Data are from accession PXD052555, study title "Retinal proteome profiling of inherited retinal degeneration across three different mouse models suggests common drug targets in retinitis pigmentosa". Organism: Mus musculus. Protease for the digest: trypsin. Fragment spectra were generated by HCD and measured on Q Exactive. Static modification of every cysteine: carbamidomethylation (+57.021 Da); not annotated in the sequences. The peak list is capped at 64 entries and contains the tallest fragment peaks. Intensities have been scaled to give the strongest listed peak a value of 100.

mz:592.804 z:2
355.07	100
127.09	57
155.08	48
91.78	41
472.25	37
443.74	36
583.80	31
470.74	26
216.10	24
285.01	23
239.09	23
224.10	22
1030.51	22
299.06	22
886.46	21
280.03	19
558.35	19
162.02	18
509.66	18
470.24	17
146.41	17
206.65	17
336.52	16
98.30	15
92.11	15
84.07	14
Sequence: GPGLGNREAEGK
How sure: 60%
Neutral mass: 1183.593 Da
Peak annotations:
127.09	a2+
155.08	b2+
583.80	prec-H2O++
1030.51	y10+